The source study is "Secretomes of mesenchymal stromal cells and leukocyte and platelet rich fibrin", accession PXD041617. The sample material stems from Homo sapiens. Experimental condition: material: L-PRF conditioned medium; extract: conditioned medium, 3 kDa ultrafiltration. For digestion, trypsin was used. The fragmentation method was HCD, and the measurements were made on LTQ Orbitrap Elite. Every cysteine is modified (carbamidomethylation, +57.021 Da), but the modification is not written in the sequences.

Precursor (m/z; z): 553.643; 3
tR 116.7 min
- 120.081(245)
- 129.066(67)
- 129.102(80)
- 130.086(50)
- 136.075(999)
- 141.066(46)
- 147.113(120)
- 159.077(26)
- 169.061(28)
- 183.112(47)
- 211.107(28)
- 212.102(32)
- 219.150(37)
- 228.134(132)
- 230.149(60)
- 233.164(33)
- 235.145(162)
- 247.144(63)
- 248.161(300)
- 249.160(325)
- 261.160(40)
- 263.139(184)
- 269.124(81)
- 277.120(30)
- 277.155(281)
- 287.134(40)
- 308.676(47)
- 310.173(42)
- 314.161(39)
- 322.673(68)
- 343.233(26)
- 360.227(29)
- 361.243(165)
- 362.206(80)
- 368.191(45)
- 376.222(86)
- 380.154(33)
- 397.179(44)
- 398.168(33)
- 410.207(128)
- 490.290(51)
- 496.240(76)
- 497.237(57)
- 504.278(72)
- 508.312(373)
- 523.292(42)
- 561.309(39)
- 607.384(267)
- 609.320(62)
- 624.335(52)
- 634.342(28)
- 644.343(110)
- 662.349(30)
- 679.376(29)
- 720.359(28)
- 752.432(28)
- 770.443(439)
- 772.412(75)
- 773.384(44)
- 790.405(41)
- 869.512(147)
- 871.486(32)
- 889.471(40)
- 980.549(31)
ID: YLVQGTQVYVFLTK (0.99)
Formula: C80H123N17O21; Calculated monoisotopic mass: 1657.9079 Da; Explained intensity: 84%; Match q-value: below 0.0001; Protein match: Hemopexin (HPX, P02790); Organism: Homo sapiens; Specificity: one end was not made by the enzyme; Stretches of unproven order: Y1-L2
Labelled peaks: 147.113 (y1); 248.161 (y2); 361.243 (y3); 508.312 (y4); 607.384 (y5); 770.443 (y6); 869.512 (y7); 277.155 (b2); 376.222 (b3); 504.278 (b4); 561.309 (b5); 662.349 (b6); 790.405 (b7); 889.471 (b8); 129.102 (y1-H2O); 130.086 (y1-NH3); 230.149 (y2-H2O); 343.233 (y3-H2O); 752.432 (y6-H2O); 980.549 (y8-NH3); 490.290 (y8-H2O 2+); 644.343 (b6-H2O); 773.384 (b7-NH3); 249.160 (a2); 141.066 (internal GT-H2O); 159.077 (internal GT); 219.150 (internal VF-CO); 228.134 (internal VQ); 233.164 (internal FL-CO); 235.145 (internal VY-CO); 247.144 (internal VF); 261.160 (internal FL); 263.139 (internal VY); 269.124 (internal QGT-H2O); 287.134 (internal QGT); 360.227 (internal VFL); 362.206 (internal VYV); 410.207 (internal YVF); 523.292 (internal YVFL); 120.081 (Imm-F); 136.075 (Imm-Y)